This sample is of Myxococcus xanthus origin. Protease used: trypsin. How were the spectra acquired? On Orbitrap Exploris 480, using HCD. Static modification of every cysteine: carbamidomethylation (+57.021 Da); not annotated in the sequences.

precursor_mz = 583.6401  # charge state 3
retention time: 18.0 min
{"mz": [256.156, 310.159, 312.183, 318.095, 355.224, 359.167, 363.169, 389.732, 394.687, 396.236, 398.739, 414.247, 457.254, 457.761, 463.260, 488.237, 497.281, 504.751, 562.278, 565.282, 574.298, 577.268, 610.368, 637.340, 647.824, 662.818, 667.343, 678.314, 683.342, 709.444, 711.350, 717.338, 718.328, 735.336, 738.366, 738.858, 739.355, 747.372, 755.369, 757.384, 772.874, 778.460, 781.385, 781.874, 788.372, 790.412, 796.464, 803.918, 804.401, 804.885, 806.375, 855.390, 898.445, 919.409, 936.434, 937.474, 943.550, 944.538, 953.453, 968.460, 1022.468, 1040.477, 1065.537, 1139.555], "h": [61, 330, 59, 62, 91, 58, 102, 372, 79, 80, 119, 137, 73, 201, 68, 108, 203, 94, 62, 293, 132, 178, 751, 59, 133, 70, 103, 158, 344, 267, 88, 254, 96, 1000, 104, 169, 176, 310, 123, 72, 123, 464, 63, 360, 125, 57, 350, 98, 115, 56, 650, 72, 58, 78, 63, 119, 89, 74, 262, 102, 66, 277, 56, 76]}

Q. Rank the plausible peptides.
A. RAVSPVVSFAGTNSNSR, 99%

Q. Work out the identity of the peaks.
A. 735.336 = y7, 610.368 = b6, 806.375 = y8, 778.460 = b8-H2O, 389.732 = b8-H2O^2, 796.464 = b8, 1040.477 = y10, 709.444 = b7, 953.453 = y9, 717.338 = y7-H2O, 577.268 = y5, 678.314 = y6, 414.247 = b4, 788.372 = y8-H2O, 398.739 = b8^2, 363.169 = int(SFAG), 355.224 = b7^2, 943.550 = b9, 396.236 = b4-H2O, 394.687 = y8-H2O^2, 1139.555 = y11, 463.260 = b9-H2O^2, 1022.468 = y10-H2O, 936.434 = y9-NH3, 256.156 = b5^2, 359.167 = y3-NH3

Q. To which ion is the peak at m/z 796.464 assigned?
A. m/z 796.464 is identified as b8, representing the first 8 residues (RAVSPVVS), charge 1+.

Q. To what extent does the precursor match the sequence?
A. Theoretical m/z = 583.6395, thus error = +1.1 ppm.

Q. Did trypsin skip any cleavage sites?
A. Total missed: 1 (after R1).